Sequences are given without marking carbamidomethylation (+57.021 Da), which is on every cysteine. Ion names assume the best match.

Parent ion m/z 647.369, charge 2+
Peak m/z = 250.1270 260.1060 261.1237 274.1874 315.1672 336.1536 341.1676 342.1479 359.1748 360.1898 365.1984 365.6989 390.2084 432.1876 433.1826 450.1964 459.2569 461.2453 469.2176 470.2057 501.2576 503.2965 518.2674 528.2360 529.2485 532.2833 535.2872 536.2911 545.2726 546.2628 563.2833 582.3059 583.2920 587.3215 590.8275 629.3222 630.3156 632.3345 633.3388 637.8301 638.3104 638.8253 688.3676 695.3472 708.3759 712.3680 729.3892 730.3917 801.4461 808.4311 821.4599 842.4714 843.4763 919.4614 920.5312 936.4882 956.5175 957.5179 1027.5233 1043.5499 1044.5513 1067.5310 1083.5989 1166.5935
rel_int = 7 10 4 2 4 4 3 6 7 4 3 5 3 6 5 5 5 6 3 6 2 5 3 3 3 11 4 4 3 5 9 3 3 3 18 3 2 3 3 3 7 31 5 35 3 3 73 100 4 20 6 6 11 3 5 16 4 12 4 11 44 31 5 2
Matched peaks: y5 at 708.3759, y6 at 821.4599, y7 at 920.5312, y8 at 1083.5989, y9++ at 590.8275, y4-NH3 at 563.2833, y9-NH3++ at 582.3059
Best match: IPYVIQYNKR (highly likely)
Modified residues: none; Chemical formula: C61H96N16O15; Share of listed intensity explained: 8%; Cleavages seen: 5 of 9; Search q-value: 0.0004; Protein: Mutual gliding-motility protein MglA (mglA, Q1DB04); Position in protein: 134-143; Organism: Myxococcus xanthus; Measured neutral mass: 1292.723 Da; Order taken from the database: Q6-R10
Probably co-isolated: TFSNLPETQVR [z=2] - y2 at 274.1874, b3 at 336.1536, b4 at 450.1964, y4 at 503.2965, y5 at 632.3345, y6 at 729.3892, y7 at 842.4714, y8 at 956.5175, y9 at 1043.5499

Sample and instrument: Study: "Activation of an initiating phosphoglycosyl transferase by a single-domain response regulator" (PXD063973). Sample species: Myxococcus xanthus DK 1622. The sample: strain: DK1622 background; material: cells. The peptides result from digestion with trypsin. Instrument: Orbitrap Exploris 480, HCD.